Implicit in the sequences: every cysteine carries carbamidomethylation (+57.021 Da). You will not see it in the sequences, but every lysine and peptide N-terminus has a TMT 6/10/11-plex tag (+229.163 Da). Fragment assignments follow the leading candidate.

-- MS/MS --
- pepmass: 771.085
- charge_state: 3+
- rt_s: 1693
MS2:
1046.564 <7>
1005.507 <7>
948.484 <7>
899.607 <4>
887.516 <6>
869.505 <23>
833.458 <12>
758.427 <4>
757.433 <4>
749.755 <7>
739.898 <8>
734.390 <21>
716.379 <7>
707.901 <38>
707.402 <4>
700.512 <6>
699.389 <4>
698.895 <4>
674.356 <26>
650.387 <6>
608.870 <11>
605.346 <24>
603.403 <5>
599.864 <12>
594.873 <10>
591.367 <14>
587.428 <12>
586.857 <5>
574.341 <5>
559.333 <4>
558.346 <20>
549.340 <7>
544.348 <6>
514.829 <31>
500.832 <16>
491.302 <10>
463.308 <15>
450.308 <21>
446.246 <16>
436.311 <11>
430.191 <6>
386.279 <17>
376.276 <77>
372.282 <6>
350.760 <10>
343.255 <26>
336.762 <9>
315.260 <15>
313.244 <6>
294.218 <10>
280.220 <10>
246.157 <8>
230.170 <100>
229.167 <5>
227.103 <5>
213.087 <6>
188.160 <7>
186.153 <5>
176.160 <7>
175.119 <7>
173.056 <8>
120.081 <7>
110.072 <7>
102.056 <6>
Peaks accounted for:
whole tag: 230.170
y1: 376.276
b5++: 514.829
y3: 605.346
b4++: 450.308
y4: 734.390
b6++: 558.346
b3++: 386.279
y5: 833.458
b7-H2O++: 599.864
b1: 587.428
b7++: 608.870
b1++: 294.218
y2: 491.302
b2++: 350.760
b9++: 739.898
y2++: 246.157
b6-H2O++: 549.340
y6: 948.484
prec-CH4SO+++: 749.755
y4-H2O: 716.379
b2: 700.512
imm(E): 102.056
b4: 899.607
Best hit: KLAQESTM(+15.99)DVENDK [99%]
Calculated monoisotopic mass: 2310.2346 Da; Intensity explained: 54%; Bonds covered: 13 of 13; From protein: Myosin-1 (Myh1, Q5SX40); Species: Mus musculus; Peptide ends: one end was not made by the enzyme

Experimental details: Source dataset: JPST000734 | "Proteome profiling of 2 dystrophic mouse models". This sample is of Mus musculus origin. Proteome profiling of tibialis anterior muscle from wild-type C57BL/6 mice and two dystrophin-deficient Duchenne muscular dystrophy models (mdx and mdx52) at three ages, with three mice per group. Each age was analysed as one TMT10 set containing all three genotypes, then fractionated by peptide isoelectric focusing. The sample: strain: C57BL/6 background; material: tibialis anterior muscle; health: mixed: healthy and Duchenne muscular dystrophy models; time: 80 weeks of age; multiplexed genotypes: wild type, mdx, mdx52 (3 mice each); fraction: IEF fraction 46. The protease here was trypsin. For these measurements the instrument was Q Exactive and fragmentation was done by HCD.